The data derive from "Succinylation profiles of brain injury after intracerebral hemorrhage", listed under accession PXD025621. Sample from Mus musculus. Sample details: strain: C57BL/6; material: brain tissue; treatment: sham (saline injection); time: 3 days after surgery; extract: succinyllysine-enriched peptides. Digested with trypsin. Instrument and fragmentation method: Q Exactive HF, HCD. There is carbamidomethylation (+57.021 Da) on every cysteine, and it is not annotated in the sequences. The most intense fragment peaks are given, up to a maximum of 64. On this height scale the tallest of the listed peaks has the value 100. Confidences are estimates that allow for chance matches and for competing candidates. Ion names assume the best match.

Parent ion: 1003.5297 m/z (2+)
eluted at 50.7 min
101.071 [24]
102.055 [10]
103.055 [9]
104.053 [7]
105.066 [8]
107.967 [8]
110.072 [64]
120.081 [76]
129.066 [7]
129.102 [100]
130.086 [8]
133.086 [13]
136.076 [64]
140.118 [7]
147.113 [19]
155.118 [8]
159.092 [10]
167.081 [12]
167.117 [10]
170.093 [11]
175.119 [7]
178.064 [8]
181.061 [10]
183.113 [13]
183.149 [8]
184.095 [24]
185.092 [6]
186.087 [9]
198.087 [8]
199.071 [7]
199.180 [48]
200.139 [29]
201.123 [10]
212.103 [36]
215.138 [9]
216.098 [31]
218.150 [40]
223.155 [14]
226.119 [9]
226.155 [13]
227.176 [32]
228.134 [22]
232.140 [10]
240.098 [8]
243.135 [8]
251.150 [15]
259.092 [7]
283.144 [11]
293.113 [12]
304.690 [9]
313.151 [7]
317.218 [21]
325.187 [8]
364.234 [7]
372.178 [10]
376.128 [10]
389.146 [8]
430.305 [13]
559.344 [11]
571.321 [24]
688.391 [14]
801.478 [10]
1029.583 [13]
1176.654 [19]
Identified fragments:
129.102: y1-H2O
120.081: imm F
199.180: a2
218.150: y2
227.176: b2
200.139: y2-H2O
101.071: imm Q
317.218: y3
147.113: y1
1176.654: y10
688.391: y6
1029.583: y9
430.305: y4
559.344: y5
801.478: y7
102.055: imm E
201.123: y2-NH3
372.178: internal LEE
376.128: internal SQC
130.086: y1-NH3
Call: LLSQCK[Succinyl]FDLLEELVAK
Confidence: almost certain
Close rivals: none
Chemical formula: C90H148N20O29S | Monoisotopic mass: 2005.0442 Da | Mass error: +0.3 ppm | Cleavages seen: 10 of 15 | Protein match: m-AAA protease-interacting protein 1, mitochondrial (Maip1, Q8BHE8) | Position in protein: 158-173 | Stretches of unproven order: S3-K6, D8-L9